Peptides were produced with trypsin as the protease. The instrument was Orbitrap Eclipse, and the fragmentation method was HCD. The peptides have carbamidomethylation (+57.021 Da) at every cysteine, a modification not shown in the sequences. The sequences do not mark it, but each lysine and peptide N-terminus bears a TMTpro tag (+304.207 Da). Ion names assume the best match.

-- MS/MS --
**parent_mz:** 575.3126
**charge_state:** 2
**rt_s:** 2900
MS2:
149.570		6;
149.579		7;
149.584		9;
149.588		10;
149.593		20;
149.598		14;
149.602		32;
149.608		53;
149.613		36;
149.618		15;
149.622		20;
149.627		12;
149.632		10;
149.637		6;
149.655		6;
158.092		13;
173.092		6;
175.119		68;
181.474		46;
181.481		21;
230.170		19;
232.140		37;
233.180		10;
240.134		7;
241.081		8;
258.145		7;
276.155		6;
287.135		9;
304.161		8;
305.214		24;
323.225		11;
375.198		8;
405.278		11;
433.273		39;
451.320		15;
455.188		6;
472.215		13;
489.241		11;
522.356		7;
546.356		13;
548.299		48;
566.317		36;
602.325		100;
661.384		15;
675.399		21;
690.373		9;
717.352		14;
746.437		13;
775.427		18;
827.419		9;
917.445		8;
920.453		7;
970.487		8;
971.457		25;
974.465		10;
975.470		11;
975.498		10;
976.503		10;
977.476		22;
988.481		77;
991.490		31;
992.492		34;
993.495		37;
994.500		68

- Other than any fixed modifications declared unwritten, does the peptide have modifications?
  Nope.

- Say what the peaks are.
  y1 +R = 175.119 | y2 +E = 304.161 | y3 +A = 375.198 | y4 +N = 489.241 | y5 +L = 602.325 | y6 +D = 717.352 | b1 +Q = 433.273 | b2 +D = 548.299 | b3 +L = 661.384 | b4 +N = 775.427 | b6 +AE = 975.498 | y1-17 = 158.092 | y2-17 = 287.135 | y4-17 = 472.215 | a1 = 405.278 | cleaved tag = 305.214 | b6 iso1 = 976.503

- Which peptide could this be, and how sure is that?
    QDLNAER (confidence 99%)

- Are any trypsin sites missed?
  Missed sites: 0.